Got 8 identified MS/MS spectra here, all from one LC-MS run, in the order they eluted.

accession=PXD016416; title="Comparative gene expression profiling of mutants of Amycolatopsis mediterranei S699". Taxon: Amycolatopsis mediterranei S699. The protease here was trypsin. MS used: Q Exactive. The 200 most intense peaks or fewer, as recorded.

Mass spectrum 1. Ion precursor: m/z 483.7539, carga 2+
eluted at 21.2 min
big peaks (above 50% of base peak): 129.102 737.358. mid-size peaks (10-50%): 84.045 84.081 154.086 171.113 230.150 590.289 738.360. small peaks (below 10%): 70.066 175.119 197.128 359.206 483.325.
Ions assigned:
737.358 → y6
230.150 → b2
738.360 → y6 isotope
590.289 → y5
84.081 → imm. K-NH3
359.206 → b3-H2O
175.119 → y1
Sequences that fit:
1) KTFVNDSR [90%]
2) TKFEATNR [5%]
Different peptides fit this precursor.
Theoretical neutral mass: 965.4930 Da; Precursor error: +0.2 ppm; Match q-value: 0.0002

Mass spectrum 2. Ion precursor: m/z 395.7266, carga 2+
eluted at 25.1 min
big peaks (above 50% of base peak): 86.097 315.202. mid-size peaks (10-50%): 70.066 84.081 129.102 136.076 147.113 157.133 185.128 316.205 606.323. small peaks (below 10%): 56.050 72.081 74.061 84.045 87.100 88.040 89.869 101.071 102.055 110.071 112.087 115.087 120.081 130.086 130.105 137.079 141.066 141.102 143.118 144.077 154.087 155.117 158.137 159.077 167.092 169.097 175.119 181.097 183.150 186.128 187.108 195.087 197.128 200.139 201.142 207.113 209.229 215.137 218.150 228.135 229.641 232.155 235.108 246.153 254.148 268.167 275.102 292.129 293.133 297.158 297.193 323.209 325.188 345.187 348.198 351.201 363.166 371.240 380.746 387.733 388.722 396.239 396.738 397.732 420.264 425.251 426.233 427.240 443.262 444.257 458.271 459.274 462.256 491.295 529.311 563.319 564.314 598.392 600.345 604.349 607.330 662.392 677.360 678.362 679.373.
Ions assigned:
86.097 → imm. L/I
315.202 → y3
157.133 → a2
70.066 → imm. P
185.128 → b2
129.102 → y1-H2O
84.081 → imm. K-NH3
136.076 → imm. Y
147.113 → y1
606.323 → y5
316.205 → y3 isotope
677.360 → y6
426.233 → y4-NH3
200.139 → y2-H2O
292.129 → internal YQ
218.150 → y2
130.086 → y1-NH3
607.330 → y5 isotope
101.071 → imm. Q
87.100 → imm. L/I isotope
678.362 → y6 isotope
169.097 → internal PA
425.251 → y4-H2O
297.193 → y3-H2O
84.045 → imm. Q-NH3
141.102 → internal PA-CO
207.113 → internal AY-CO
158.137 → a2 isotope
363.166 → internal AYQ
443.262 → y4
235.108 → internal AY
297.158 → internal QPA
427.240 → y4-NH3 isotope
293.133 → internal YQ isotope
137.079 → imm. Y isotope
130.105 → y1-H2O isotope
201.142 → y2-H2O isotope
Sequences that fit:
1) LAYQPAK [99%]
Theoretical neutral mass: 789.4385 Da; Precursor error: +0.2 ppm; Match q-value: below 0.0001

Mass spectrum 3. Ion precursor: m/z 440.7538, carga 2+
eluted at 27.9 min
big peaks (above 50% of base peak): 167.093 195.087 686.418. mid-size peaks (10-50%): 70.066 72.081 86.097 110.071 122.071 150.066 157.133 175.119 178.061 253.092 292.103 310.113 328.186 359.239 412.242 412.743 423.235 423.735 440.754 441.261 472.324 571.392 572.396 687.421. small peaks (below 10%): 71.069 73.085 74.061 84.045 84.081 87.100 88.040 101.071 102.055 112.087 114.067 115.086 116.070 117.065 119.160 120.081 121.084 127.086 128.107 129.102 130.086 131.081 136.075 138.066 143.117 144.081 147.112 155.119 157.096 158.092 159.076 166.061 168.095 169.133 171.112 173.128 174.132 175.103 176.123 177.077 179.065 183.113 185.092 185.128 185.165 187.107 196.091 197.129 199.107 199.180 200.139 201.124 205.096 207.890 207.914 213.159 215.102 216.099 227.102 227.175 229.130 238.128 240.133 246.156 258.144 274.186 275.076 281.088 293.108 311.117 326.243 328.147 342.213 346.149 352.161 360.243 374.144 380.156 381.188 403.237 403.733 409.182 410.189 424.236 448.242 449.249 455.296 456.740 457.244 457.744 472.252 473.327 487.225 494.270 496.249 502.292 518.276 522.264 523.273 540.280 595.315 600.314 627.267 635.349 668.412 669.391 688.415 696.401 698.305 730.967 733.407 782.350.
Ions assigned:
195.087 → b2
686.418 → y6
167.093 → a2
571.392 → y5
687.421 → y6 isotope
175.119 → y1
72.081 → imm. V
310.113 → b3
86.097 → imm. L/I
472.324 → y4
110.071 → imm. H
412.242 → y7²⁺
572.396 → y5 isotope
359.239 → y3
440.754 → precursor²⁺
292.103 → b3-H2O
328.186 → internal DVL
412.743 → y7²⁺ isotope
157.133 → internal LA-CO
253.092 → internal HD
196.091 → b2 isotope
246.156 → y2
229.130 → y2-NH3
409.182 → b4
342.213 → y3-NH3
158.092 → y1-NH3
473.327 → y4 isotope
215.102 → internal DV
185.128 → internal LA
311.117 → b3 isotope
112.087 → imm. R-NH3
199.180 → internal LL-CO
381.188 → a4
522.264 → b5
168.095 → a2 isotope
669.391 → y6-NH3
213.159 → internal VL
455.296 → y4-NH3
187.107 → internal DV-CO
176.123 → y1 isotope
494.270 → a5
403.237 → y7-H2O²⁺
668.412 → y6-H2O
227.175 → internal LL
73.085 → imm. V isotope
360.243 → y3 isotope
185.165 → internal VL-CO
352.161 → internal HDV
205.096 → b4²⁺
403.733 → y7-NH3²⁺
635.349 → b6
293.108 → b3-H2O isotope
326.243 → internal VLL
88.040 → imm. D
177.077 → b2-H2O
87.100 → imm. L/I isotope
Sequences that fit:
1) GHDVLLAR [99%]
Theoretical neutral mass: 879.4926 Da; Precursor error: +0.5 ppm; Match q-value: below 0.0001

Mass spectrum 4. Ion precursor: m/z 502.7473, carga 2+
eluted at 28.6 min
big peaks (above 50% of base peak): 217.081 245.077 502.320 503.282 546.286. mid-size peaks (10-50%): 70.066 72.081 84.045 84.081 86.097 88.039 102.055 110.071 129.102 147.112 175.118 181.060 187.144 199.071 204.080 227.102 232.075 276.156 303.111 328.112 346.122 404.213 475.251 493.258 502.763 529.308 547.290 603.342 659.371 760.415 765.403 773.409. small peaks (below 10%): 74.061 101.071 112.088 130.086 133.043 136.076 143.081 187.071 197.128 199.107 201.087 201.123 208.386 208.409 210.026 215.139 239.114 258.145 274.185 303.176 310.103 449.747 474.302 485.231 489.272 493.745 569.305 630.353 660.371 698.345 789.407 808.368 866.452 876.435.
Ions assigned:
546.286 → y6
217.081 → a2
245.077 → b2
760.415 → y8
129.102 → y1-H2O
659.371 → y7
475.251 → y5
102.055 → imm. E
86.097 → imm. L/I
328.112 → b3-H2O
187.144 → internal TI-CO
84.045 → imm. E-H2O
346.122 → b3
147.112 → y1
84.081 → imm. K-NH3
404.213 → y4
276.156 → y2
547.290 → y6 isotope
88.039 → a1
197.128 → internal TI-H2O
215.139 → internal TI
130.086 → y1-NH3
493.745 → precursor-H2O²⁺
201.087 → internal AE
74.061 → imm. T
258.145 → y2-H2O
660.371 → y7 isotope
143.081 → internal AA
Sequences that fit:
1) DETIAAGAEK [99%]
Theoretical neutral mass: 1003.4822 Da; Precursor error: -2.1 ppm; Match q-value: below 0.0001
Probable second peptide in the scan: ESGEETVVR [z=2] - y1 175.118, y2 274.185, y4 474.302, y5 603.342, y7 789.407, y8 876.435

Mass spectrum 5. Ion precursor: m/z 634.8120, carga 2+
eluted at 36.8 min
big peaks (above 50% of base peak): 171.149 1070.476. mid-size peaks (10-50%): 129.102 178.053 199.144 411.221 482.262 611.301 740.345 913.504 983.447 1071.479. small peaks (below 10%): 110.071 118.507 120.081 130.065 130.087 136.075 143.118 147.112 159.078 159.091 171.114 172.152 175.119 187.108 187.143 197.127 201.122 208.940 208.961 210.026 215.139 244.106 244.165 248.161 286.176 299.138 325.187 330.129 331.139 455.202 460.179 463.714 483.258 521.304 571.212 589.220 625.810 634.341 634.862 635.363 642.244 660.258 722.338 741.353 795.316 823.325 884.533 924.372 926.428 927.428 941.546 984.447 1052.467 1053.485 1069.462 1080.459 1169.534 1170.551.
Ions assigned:
171.149 → a2
1070.476 → y9
199.144 → b2
1071.479 → y9 isotope
129.102 → y1-H2O
740.345 → y6
983.447 → y8
482.262 → y4
411.221 → y3
611.301 → y5
159.091 → imm. W
136.075 → imm. Y
147.112 → y1
248.161 → y2
926.428 → y7
1169.534 → y10
984.447 → y8 isotope
331.139 → internal SGW
1052.467 → y9-H2O
172.152 → a2 isotope
286.176 → b3
463.714 → y7²⁺
187.108 → internal VS
741.353 → y6 isotope
455.202 → y7-NH3²⁺
330.129 → internal EEA
625.810 → precursor-H2O²⁺
325.187 → b4-H2O
722.338 → y6-H2O
130.087 → y1-NH3
460.179 → internal SGWE
927.428 → y7 isotope
244.106 → internal GW
Sequences that fit:
1) VVSGWEEAYTK [99%]
Theoretical neutral mass: 1267.6085 Da; Precursor error: +0.8 ppm; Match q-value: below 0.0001

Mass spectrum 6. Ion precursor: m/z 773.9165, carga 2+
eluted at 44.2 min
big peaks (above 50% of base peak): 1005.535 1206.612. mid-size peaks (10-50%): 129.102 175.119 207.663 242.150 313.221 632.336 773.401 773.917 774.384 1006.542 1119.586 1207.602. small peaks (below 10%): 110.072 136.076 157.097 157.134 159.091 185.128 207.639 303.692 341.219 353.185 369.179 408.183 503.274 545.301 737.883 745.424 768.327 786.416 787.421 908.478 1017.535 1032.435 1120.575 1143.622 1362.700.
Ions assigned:
1005.535 → y8
1206.612 → y10
242.150 → b3
129.102 → internal GV-CO
1006.542 → y8 isotope
1119.586 → y9
313.221 → a4
632.336 → y5
175.119 → y1
773.917 → precursor²⁺
136.076 → imm. Y
745.424 → y6
157.134 → a2
157.097 → internal GV
185.128 → b2
908.478 → y7
545.301 → y4
1362.700 → y12
503.274 → y8²⁺
341.219 → b4
Sequences that fit:
1) LAGVSNPYLSQIER [99%]
Theoretical neutral mass: 1545.8151 Da; Precursor error: +2.2 ppm; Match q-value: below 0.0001

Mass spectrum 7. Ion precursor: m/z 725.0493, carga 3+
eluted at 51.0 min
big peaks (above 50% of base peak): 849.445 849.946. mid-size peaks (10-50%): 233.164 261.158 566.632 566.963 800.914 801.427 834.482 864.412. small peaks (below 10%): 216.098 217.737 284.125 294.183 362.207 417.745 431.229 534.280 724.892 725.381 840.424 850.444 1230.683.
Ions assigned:
849.445 → y16²⁺
849.946 → y16²⁺ isotope
800.914 → y15²⁺
233.164 → a2
261.158 → b2
834.482 → y7
850.444 → y16²⁺ 2nd isotope
362.207 → b3
417.745 → y7²⁺
1230.683 → y11
216.098 → internal TN
294.183 → y2
284.125 → internal PAD
Sequences that fit:
1) FLTNPPADSPLADIRDGVFK [90%]
Theoretical neutral mass: 2172.1215 Da; Precursor error: +2.1 ppm; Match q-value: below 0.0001

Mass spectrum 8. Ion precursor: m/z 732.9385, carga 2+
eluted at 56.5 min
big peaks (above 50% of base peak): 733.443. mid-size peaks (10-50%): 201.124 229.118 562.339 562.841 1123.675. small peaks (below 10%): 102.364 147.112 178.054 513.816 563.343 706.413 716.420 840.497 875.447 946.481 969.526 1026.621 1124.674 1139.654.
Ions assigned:
562.339 → y11²⁺
562.841 → y11²⁺ isotope
229.118 → b2
201.124 → a2
1123.675 → y11
1124.674 → y11 isotope
513.816 → y10²⁺
1026.621 → y10
563.343 → y11²⁺ 2nd isotope
147.112 → y1
Sequences that fit:
1) DLLPPDAILVSLAK [90%]
Theoretical neutral mass: 1463.8599 Da; Precursor error: +1.7 ppm; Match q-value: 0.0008